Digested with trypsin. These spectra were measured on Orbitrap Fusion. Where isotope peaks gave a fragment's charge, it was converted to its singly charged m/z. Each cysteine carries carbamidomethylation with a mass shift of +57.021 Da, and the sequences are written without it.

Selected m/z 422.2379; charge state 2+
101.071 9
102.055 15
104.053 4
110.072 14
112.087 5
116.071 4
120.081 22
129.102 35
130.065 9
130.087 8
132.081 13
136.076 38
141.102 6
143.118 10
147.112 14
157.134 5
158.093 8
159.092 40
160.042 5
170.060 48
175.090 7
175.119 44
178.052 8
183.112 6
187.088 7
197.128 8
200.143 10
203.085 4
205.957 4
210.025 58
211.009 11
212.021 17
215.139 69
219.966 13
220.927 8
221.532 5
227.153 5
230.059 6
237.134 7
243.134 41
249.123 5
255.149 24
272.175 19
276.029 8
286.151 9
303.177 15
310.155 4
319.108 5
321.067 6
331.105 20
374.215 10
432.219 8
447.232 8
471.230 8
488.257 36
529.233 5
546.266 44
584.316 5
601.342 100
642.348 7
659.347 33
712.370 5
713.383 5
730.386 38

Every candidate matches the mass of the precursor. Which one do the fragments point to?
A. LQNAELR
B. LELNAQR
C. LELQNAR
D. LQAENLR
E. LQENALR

Choice B (LELNAQR).

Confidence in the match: almost certain
Fragment assignments:
| m/z | ion |
|---|---|
| 101.07 | imm. Q |
| 102.06 | imm. E |
| 112.09 | imm. R-NH3 |
| 158.09 | y1-NH3 |
| 175.12 | y1 |
| 215.14 | a2 |
| 243.13 | b2 |
| 286.15 | y2-NH3 |
| 303.18 | y2 |
| 374.22 | y3 |
| 471.23 | y4-NH3 |
| 488.26 | y4 |
| 584.32 | y5-NH3 |
| 601.34 | y5 |
| 712.37 | y6-H2O |
| 730.39 | y6 |